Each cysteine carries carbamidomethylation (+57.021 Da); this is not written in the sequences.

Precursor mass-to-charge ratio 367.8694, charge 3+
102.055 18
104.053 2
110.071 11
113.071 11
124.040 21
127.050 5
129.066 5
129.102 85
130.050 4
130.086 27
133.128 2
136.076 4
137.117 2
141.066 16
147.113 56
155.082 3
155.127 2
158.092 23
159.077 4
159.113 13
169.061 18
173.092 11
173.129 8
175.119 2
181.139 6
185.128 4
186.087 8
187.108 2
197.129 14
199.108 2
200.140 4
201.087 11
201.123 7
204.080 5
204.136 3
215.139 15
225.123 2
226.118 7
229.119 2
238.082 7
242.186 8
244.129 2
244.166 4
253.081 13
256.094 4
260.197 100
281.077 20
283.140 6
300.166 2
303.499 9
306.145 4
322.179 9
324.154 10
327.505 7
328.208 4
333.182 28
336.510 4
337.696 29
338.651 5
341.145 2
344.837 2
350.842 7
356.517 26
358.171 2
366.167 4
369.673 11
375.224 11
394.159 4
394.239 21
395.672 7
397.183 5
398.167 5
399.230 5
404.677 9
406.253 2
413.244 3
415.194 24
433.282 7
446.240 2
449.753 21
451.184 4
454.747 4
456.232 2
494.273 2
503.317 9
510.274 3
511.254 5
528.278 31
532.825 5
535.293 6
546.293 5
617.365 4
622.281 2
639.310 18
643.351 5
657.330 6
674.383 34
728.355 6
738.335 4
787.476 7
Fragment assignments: 147.113 y_1 +K, 260.197 y_2 +I, 375.224 y_3 +D, 503.317 y_4 +K, 617.365 y_5 +N, 674.383 y_6 +G, 337.696 y_6 2+, 394.239 y_7 2+ +I, 494.273 y_9 2+ +AE, 186.087 b_2 +NA, 129.102 y_1-H2O, 130.086 y_1-NH3, 242.186 y_2-H2O, 449.753 y_8-H2O 2+, 169.061 b_2-NH3, 158.092 a_2, 300.166 internal GNK, 358.171 internal NKD, 415.194 internal GNKD, 102.055 imm E
Top hit: NAEIGNKDIK, 0.99
Modifications: none | Error: +3.4 ppm | Matched intensity: 47% | Cleavages seen: 9 of 9 | Source protein: Dolichyl-diphosphooligosaccharide--protein glycosyltransferase subunit STT3B (STT3B, Q8TCJ2) | Protein positions: 743-752 | Order not shown by the fragments: none

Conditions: The sample is from Homo sapiens. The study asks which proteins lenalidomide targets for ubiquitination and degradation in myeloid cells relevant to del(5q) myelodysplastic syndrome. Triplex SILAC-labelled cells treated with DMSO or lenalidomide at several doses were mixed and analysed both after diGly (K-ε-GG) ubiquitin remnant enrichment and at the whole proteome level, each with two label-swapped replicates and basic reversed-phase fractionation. The sample: extract: whole proteome; method: triplex SILAC (light/medium/heavy), basic reversed-phase fractionation, Q Exactive; silac mix: light DMSO, medium lenalidomide 1 uM, heavy lenalidomide 10 uM; fraction: 07. The peptides come from proteins digested with trypsin. Fragmentation mode: HCD.